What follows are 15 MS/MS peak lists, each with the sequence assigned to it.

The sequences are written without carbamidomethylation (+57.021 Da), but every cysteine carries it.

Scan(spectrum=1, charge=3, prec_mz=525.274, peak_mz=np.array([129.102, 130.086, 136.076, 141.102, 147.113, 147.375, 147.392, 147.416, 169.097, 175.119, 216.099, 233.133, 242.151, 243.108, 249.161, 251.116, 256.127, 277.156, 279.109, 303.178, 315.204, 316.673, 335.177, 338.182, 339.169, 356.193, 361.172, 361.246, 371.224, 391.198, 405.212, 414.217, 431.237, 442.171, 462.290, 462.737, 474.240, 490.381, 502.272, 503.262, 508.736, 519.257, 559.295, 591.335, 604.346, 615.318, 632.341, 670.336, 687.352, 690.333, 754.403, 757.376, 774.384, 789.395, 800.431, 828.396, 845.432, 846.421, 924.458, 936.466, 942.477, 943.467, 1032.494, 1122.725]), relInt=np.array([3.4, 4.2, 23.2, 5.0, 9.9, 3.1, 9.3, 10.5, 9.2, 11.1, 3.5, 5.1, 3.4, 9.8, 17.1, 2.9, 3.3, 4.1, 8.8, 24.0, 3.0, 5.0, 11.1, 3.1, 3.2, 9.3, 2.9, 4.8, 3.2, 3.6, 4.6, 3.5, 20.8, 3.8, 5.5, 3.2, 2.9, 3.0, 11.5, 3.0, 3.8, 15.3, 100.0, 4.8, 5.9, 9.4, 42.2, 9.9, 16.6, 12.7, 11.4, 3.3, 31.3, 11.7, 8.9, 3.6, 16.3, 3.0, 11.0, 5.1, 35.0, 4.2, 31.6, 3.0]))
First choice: YLQNLPASQGAQGAR (confidence 99%)
Elemental formula: C67H108N22O22
Bond coverage: 11 of 14
Protein match: 2-methoxy-6-polyprenyl-1,4-benzoquinol methylase, mitochondrial (LOC113495588, A0A7E5VPU2)
Assigned peaks:
mz,ion
559.295,y6
632.341,b5
942.477,y10
774.384,y8
303.178,y3
136.076,Imm-Y
431.237,y4
249.161,a2
687.352,y7
519.257,b4
502.272,y5
175.119,y1
924.458,y10-18
243.108,internal-QN
615.318,b5-17
356.193,internal-LQN
169.097,internal-PA
800.431,b7
604.346,a5
141.102,internal-PA-28
405.212,b3
277.156,b2
828.396,y9-17
216.099,internal-SQ
242.151,internal-LQ
256.127,internal-PAS
462.737,y10-18^2

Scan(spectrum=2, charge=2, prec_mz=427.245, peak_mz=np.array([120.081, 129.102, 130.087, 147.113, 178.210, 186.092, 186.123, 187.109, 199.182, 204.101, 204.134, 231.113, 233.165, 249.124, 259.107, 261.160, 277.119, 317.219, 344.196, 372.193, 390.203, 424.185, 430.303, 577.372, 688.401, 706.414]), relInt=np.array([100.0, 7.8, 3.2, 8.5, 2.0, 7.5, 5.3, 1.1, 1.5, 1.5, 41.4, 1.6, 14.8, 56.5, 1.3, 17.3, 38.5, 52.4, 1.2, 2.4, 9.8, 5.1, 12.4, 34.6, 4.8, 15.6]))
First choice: FEFIIGK (confidence 99%)
Elemental formula: C43H64N8O10
Bond coverage: 6 of 6
Protein match: non-specific serine/threonine protein kinase (LOC113493921, A0A7E5VHF7)
Assigned peaks:
mz,ion
120.081,Imm-F
249.124,a2
317.219,y3
204.134,y2
277.119,b2
577.372,y5
261.160,internal-FI
706.414,y6
233.165,internal-FI-28
430.303,y4
390.203,internal-EFI
147.113,y1
129.102,y1-18
186.123,y2-18
424.185,b3
688.401,y6-18
130.087,y1-17
372.193,internal-EFI-18
259.107,b2-18
187.109,y2-17

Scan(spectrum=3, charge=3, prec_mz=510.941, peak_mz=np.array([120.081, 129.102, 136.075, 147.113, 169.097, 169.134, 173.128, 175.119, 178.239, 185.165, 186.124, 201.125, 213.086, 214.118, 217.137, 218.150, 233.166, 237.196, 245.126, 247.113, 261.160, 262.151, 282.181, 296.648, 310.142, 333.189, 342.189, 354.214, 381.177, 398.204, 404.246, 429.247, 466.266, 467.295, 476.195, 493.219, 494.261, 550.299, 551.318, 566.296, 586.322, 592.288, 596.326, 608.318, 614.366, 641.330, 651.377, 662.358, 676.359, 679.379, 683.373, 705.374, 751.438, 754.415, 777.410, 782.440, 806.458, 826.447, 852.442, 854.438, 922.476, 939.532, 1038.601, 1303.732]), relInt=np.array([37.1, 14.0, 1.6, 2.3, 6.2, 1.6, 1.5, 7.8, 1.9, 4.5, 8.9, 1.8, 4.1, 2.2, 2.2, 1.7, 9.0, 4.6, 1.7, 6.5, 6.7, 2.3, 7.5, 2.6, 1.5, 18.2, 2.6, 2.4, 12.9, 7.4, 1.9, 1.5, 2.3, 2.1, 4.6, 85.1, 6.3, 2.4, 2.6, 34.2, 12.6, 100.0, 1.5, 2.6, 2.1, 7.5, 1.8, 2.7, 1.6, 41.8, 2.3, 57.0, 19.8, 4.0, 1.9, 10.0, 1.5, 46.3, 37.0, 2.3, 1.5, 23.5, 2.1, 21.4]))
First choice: GKPDPAIFLVCASR (confidence 98%)
Elemental formula: C68H111N19O19S
Bond coverage: 10 of 13
Assigned peaks:
mz,ion
592.288,y5
493.219,y4
705.374,y6
826.447,b8
679.379,b7
120.081,Imm-F
852.442,y7
566.296,b6
939.532,b9
333.189,y3
381.177,b4-17
233.166,internal-IF-28
186.124,b2
175.119,y1
641.330,internal-PDPAIF
282.181,internal-PAI
398.204,b4
261.160,internal-IF
247.113,y4^2
494.261,internal-PDPAI
169.097,b2-17
476.195,y4-17
213.086,internal-PD
662.358,b7-17
296.648,y5^2
262.151,y2
1038.601,b10
245.126,y2-17
310.142,internal-PDP
429.247,internal-PAIF

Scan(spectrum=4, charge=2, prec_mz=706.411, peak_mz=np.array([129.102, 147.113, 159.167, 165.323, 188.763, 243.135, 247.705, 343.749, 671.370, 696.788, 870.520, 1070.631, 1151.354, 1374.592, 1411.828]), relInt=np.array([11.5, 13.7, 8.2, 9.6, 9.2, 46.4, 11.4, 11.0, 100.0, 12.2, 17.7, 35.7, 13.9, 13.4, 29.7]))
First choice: LEVSLAKPPSDKK (confidence 90%)
Elemental formula: C63H110N16O20
Bond coverage: 5 of 12
Assigned peaks:
mz,ion
671.370,y6
243.135,b2
1070.631,y10
1411.828,prec
870.520,y8
147.113,y1
129.102,y1-18

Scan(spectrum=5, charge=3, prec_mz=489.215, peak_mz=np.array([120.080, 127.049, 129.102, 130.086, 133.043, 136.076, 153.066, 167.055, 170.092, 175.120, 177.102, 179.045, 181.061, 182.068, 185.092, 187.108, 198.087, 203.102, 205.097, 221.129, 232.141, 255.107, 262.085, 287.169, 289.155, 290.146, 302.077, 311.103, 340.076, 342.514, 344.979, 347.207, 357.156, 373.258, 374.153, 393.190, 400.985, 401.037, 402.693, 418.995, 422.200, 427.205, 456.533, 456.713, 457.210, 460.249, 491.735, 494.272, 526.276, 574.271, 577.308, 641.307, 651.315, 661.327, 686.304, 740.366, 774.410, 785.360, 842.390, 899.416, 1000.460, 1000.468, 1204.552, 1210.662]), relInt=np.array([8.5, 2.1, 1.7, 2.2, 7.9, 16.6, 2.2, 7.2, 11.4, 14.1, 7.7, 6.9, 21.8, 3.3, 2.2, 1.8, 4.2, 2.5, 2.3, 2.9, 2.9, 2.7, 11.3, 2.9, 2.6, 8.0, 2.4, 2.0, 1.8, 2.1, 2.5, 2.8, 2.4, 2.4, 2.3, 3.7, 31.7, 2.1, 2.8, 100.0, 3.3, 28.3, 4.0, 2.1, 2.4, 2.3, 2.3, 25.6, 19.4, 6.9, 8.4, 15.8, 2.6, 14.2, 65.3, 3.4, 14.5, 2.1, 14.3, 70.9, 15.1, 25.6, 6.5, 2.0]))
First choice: NM(ox)GFTGGVCVHDR (confidence 99%)
Elemental formula: C59H92N20O20S2
Bond coverage: 11 of 12
Protein match: Tenascin-like isoform X1 (LOC113507201, A0A7E5WYC5)
Assigned peaks:
mz,ion
899.416,y8
686.304,y5
427.205,y3
526.276,y4
1000.460,y9
842.390,y7
175.120,y1
262.085,b2
120.080,Imm-F
290.146,y2
133.043,Imm-C(cam)
177.102,internal-GF-28
574.271,y10^2
1204.552,y11
198.087,b2-64
393.190,y6^2
255.107,b3-64
302.077,b3-17
491.735,y9-18^2
205.097,internal-GF

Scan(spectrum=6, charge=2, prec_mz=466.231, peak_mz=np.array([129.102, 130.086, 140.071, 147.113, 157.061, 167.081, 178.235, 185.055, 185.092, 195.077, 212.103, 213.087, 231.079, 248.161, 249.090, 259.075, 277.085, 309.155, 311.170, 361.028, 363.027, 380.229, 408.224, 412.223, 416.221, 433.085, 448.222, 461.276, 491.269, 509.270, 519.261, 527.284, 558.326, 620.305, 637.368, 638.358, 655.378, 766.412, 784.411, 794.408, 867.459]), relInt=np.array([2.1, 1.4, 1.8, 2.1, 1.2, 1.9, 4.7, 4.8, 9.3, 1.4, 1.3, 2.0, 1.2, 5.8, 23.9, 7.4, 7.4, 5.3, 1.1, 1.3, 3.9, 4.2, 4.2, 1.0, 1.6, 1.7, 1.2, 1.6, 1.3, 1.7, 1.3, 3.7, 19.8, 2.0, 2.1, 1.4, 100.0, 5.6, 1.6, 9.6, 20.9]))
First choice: M(ox)EPPNVTK (confidence 99%)
Elemental formula: C39H66N10O14S
Bond coverage: 5 of 7
Protein match: 2-oxoglutarate dehydrogenase, mitochondrial (LOC113495459, A0A7E5VP95)
Assigned peaks:
mz,ion
655.378,y6
249.090,a2
558.326,y5
277.085,b2
259.075,b2-18
248.161,y2
766.412,y7-18
309.155,internal-PPN
408.224,internal-PPNV
147.113,y1
637.368,y6-18
129.102,y1-18
620.305,b6-64
213.087,b2-64
509.270,internal-PPNVT
461.276,y4
130.086,y1-17
638.358,y6-17
212.103,internal-PN
311.170,internal-PNV
412.223,internal-PNVT

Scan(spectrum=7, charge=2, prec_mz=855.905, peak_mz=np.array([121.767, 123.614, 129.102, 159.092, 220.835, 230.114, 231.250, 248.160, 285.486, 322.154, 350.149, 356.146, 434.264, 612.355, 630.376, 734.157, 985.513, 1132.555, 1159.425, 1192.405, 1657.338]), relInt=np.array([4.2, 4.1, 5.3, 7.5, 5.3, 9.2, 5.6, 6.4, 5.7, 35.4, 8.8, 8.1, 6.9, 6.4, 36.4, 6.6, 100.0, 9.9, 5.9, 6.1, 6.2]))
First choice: WYTQM(ox)PEEPVSVTK (confidence 90%)
Elemental formula: C77H115N17O25S
Bond coverage: 6 of 13
Protein match: CCAAT/enhancer-binding protein zeta (LOC113505118, A0A7E5WRN4)
Assigned peaks:
mz,ion
985.513,y9
630.376,y6
322.154,a2
1132.555,y10
230.114,internal-TQ
350.149,b2
356.146,internal-PEE
159.092,Imm-W
434.264,y4
248.160,y2
129.102,y1-18

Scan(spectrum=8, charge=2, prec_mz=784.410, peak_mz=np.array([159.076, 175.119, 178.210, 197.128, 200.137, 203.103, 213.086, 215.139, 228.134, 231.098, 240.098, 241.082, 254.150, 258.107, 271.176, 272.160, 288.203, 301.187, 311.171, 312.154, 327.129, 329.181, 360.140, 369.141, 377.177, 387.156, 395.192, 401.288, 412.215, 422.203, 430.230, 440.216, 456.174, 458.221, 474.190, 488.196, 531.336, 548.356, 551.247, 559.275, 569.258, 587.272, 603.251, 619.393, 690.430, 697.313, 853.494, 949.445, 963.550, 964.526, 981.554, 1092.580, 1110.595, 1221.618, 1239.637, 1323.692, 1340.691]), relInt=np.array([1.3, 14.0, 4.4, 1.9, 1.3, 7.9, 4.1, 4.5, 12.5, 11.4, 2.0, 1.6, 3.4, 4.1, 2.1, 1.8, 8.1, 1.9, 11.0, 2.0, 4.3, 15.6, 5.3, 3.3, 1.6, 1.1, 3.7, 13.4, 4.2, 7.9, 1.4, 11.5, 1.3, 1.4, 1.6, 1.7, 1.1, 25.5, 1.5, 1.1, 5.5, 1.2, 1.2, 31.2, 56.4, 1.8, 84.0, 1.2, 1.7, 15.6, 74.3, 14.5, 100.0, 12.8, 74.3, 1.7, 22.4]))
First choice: GGLTEEQYAAFLLR (confidence 99%)
Elemental formula: C71H110N18O22
Bond coverage: 11 of 13
Protein match: Uncharacterized protein LOC113505792 (LOC113505792, A0A7E5WVU8)
Assigned peaks:
mz,ion
1110.595,y9
853.494,y7
981.554,y8
1239.637,y10
690.430,y6
619.393,y5
548.356,y4
1340.691,y11
329.181,b4
964.526,y8-17
1092.580,y9-18
175.119,y1
401.288,y3
1221.618,y10-18
228.134,b3
440.216,b5-18
231.098,internal-TE
311.171,b4-18
288.203,y2
203.103,internal-TE-28
569.258,b6-18
360.140,internal-TEE
215.139,internal-LT
213.086,internal-TE-18
258.107,internal-EQ
254.150,internal-GLT-18
271.176,y2-17
240.098,internal-EQ-18
301.187,a4
197.128,internal-LT-18
272.160,internal-GLT
697.313,b7-18
488.196,internal-TEEQ
430.230,a5
458.221,b5
200.137,a3
587.272,b6
559.275,a6

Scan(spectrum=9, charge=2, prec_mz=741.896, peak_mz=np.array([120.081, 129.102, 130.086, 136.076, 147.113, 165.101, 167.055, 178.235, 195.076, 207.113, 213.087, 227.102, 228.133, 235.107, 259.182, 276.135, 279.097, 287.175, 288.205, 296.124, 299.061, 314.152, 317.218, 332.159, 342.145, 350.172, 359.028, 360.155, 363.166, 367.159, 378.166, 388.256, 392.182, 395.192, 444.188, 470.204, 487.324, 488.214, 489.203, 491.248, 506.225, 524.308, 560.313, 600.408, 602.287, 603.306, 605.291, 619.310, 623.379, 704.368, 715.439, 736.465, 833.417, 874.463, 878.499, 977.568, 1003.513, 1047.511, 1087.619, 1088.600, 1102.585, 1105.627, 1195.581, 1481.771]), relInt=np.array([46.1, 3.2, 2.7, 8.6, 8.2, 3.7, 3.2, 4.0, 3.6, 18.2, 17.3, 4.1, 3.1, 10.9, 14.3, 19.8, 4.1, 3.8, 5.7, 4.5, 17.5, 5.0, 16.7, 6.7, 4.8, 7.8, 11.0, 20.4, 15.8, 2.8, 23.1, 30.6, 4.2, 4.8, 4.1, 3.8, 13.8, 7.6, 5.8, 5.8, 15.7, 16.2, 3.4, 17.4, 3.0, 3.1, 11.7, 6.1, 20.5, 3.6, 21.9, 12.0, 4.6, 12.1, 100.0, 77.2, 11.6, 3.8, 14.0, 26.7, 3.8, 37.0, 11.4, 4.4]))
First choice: (ac)-TSFQVYDLVAGLK (confidence 99%)
Elemental formula: C69H107N15O21
Bond coverage: 9 of 12
Protein match: Serine/threonine-protein kinase TOR (LOC113507623, A0A7E5WZH8)
Assigned peaks:
mz,ion
878.499,y8
977.568,y9
120.081,Imm-F
1105.627,y10
388.256,y4
1088.600,y10-17
378.166,b3
715.439,y7
360.155,b3-18
276.135,internal-FQ
207.113,internal-SF-28
600.408,y6
213.087,b2-18
317.218,y3
363.166,internal-SFQ
506.225,b4
1087.619,y10-18
487.324,y5
605.291,b5
235.107,internal-SF
136.076,Imm-Y
147.113,y1
350.172,a3
488.214,b4-18
491.248,internal-VYDL
489.203,b4-17
392.182,internal-YDL
279.097,internal-YD
129.102,y1-18
228.133,internal-QV
130.086,y1-17

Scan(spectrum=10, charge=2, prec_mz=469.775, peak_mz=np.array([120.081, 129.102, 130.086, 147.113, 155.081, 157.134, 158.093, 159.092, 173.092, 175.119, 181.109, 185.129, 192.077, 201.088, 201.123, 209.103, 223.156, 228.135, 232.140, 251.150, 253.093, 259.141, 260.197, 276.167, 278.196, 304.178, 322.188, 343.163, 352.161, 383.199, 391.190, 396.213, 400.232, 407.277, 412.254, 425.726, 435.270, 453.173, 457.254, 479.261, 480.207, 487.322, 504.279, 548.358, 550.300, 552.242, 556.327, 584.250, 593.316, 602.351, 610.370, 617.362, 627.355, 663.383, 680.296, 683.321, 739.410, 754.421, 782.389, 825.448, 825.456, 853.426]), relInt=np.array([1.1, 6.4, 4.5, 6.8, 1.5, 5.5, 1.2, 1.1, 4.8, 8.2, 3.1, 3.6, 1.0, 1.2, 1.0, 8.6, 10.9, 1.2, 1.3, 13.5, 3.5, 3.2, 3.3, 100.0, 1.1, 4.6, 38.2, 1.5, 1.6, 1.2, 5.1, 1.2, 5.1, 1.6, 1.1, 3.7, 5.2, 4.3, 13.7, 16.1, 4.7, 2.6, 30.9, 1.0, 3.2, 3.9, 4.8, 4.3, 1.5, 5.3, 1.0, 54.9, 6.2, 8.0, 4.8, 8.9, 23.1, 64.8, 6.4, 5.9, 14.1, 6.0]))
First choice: LAHLLDTR (confidence 99%)
Elemental formula: C41H71N13O12
Bond coverage: 7 of 7
Assigned peaks:
mz,ion
276.167,y2
754.421,y6
617.362,y5
322.188,b3
504.279,y4
479.261,internal-HLLD
825.456,y7
251.150,internal-HL
223.156,internal-HL-28
209.103,internal-AH
175.119,y1
663.383,b6
157.134,a2
435.270,b4
391.190,y3
304.178,b3-18
185.129,b2
259.141,y2-17
181.109,internal-AH-28
407.277,a4
158.093,y1-17
548.358,b5

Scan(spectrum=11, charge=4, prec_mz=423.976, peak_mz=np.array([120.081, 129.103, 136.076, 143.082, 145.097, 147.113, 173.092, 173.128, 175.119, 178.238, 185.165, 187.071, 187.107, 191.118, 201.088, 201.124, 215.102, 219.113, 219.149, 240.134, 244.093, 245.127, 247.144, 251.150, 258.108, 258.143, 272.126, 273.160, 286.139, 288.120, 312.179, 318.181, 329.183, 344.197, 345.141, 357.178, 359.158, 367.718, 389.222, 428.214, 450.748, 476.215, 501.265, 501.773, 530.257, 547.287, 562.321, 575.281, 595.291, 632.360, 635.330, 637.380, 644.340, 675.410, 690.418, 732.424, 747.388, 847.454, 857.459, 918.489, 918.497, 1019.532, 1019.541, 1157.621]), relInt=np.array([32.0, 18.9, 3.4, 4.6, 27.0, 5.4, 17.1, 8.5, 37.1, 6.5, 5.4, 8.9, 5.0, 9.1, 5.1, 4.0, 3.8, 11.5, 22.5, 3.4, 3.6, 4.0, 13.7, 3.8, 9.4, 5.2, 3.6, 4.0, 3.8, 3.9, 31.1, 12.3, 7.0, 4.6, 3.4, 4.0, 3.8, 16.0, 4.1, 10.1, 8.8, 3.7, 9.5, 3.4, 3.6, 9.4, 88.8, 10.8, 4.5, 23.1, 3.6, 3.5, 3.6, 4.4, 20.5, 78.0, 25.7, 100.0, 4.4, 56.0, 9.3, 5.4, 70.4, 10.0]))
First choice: VFAAEGVTADGLHLHR (confidence 99%)
Elemental formula: C75H117N23O22
Bond coverage: 12 of 15
Assigned peaks:
mz,ion
847.454,y7
562.321,y4
732.424,y6
1019.541,y9
918.489,y8
175.119,y1
120.081,Imm-F
312.179,y2
145.097,internal-TA-28
219.149,a2
173.092,internal-TA
247.144,b2
318.181,b3
219.113,internal-FA
575.281,b6
1157.621,y11-18
501.265,y9-18^2
547.287,a6
258.108,internal-AEG
191.118,internal-FA-28
187.071,internal-EG
450.748,y8-18^2
173.128,internal-VT-28
329.183,internal-GVTA
258.143,internal-GVT
201.088,internal-AE
143.082,internal-AA
675.410,y5
389.222,b4
201.124,internal-VT
357.178,internal-AEGV
288.120,internal-TAD
286.139,internal-EGV
251.150,internal-LH
272.126,internal-AAE
244.093,internal-ADG
240.134,internal-GVT-18
345.141,internal-TADG

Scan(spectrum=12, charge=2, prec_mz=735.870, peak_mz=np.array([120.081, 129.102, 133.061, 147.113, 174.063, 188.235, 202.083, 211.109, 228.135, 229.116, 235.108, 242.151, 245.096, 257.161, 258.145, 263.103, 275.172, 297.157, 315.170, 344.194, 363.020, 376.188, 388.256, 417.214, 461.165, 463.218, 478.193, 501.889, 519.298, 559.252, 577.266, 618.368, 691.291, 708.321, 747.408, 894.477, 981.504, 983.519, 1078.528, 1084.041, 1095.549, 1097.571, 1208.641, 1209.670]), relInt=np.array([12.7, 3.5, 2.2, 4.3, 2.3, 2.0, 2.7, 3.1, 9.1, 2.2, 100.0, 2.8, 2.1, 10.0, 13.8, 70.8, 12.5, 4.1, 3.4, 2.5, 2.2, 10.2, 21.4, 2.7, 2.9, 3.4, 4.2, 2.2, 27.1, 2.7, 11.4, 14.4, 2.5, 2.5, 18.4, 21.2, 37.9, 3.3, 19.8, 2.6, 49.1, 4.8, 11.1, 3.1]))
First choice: DFLNSFEVMLQK (confidence 99%)
Elemental formula: C67H103N15O20S
Bond coverage: 10 of 11
Protein match: dolichyl-P-Man:Man5GlcNAc2-PP-dolichol alpha-1,3-mannosyltransferase (LOC113492747, A0A7E5VD71)
Assigned peaks:
mz,ion
235.108,a2
263.103,b2
1095.549,y9
981.504,y8
519.298,y4
388.256,y3
894.477,y7
1078.528,y9-17
747.408,y6
618.368,y5
258.145,y2-17
120.081,Imm-F
275.172,y2
577.266,b5
1208.641,y10
376.188,b3
257.161,y2-18
228.135,internal-LN
147.113,y1
478.193,internal-NSFE
129.102,y1-18
463.218,internal-SFEV
211.109,internal-EV-18
242.151,internal-LQ
559.252,b5-18
202.083,internal-NS
229.116,internal-EV
245.096,b2-18

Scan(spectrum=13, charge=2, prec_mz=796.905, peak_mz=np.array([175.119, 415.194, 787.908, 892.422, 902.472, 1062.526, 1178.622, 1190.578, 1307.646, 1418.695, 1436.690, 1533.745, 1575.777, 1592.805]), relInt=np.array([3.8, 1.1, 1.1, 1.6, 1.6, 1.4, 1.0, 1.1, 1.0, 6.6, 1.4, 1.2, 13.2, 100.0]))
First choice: REEYISNVAQIDR (confidence 99%)
Elemental formula: C67H109N21O24
Bond coverage: 8 of 12
Protein match: Large ribosomal subunit protein mL40 (LOC113504897, A0A7E5WSC2)
Assigned peaks:
mz,ion
1592.805,prec
1418.695,b12
175.119,y1
902.472,y8
892.422,b7
1062.526,b9
1436.690,y12
1190.578,b10
415.194,b3
787.908,prec-18^2
1178.622,y10
1307.646,y11

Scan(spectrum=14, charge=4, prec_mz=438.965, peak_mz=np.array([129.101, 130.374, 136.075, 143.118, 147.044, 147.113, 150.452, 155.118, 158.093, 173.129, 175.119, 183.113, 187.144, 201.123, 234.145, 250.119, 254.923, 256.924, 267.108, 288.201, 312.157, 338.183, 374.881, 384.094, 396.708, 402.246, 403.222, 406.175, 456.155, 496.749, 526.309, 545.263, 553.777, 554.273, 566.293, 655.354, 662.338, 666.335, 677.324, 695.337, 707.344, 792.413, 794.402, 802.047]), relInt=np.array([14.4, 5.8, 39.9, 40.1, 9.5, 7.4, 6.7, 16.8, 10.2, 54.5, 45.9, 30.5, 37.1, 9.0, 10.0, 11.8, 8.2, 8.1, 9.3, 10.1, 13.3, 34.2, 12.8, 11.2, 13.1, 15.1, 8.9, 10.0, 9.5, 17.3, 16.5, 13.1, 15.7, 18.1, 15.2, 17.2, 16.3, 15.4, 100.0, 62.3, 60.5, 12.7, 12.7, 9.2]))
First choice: NYQQLNAEHEHTLR (confidence 99%)
Elemental formula: C74H113N25O25
Bond coverage: 8 of 13
Assigned peaks:
mz,ion
175.119,y1
136.075,Imm-Y
496.749,y8^2
655.354,y5
526.309,y4
553.777,y9^2
545.263,y9-17^2
396.708,y6^2
792.413,y6
250.119,a2
158.093,y1-17
288.201,y2
406.175,b3

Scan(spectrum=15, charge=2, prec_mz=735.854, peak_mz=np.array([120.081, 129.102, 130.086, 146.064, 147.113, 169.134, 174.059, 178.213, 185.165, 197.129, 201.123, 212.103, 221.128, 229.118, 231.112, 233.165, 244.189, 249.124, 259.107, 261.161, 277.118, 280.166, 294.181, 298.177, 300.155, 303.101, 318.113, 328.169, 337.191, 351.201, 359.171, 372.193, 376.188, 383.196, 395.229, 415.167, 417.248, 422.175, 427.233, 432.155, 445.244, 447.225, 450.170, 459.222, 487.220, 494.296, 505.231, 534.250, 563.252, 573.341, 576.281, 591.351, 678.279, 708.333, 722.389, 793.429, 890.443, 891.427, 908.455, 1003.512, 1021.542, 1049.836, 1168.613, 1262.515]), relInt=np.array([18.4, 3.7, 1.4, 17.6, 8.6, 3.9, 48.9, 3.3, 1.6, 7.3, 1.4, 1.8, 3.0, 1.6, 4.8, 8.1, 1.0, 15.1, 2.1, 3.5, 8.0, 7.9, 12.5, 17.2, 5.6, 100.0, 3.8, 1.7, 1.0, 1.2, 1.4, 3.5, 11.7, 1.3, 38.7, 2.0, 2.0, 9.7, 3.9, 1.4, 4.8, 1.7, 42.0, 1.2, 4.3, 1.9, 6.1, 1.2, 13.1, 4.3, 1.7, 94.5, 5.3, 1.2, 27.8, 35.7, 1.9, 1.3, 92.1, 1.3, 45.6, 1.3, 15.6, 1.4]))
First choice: (ac)-MEFLDAMPVTFK (confidence 99%)
Elemental formula: C68H103N13O19S2
Bond coverage: 11 of 11
Protein match: Nuclear pore complex protein Nup160 (LOC113501404, A0A7E5WC87)
Assigned peaks:
mz,ion
303.101,b2
591.351,y5
908.455,y8
174.059,b1
1021.542,y9
450.170,b3
395.229,y3
793.429,y7
722.389,y6
120.081,Imm-F
146.064,a1
298.177,internal-PVT
1168.613,y10
249.124,internal-TF
563.252,b4
294.181,y2
376.188,internal-FLD
422.175,a3
147.113,y1
233.165,internal-FL-28
277.118,internal-EF
280.166,internal-PVT-18
197.129,internal-PV
505.231,internal-EFLD
300.155,internal-LDA
678.279,b5
231.112,internal-TF-18
445.244,internal-PVTF
573.341,y5-18
169.134,internal-PV-28
318.113,internal-DAM
129.102,y1-18
261.161,internal-FL
221.128,internal-TF-28
259.107,internal-EF-18
415.167,internal-DAMP
494.296,y4
890.443,y8-18
447.225,internal-FLDA
328.169,internal-MPV
229.118,internal-LD
432.155,b3-18
201.123,internal-VT
130.086,y1-17
891.427,y8-17

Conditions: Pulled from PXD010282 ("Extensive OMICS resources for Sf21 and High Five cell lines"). Species listed for the study: Spodoptera frugiperda and Trichoplusia ni. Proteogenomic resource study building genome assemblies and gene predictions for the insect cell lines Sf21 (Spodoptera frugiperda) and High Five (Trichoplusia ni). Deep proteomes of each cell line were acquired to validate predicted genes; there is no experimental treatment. Enzyme used for proteolysis: trypsin. Fragment m/z values are singly charged equivalents where a charge could be assigned, and as recorded otherwise.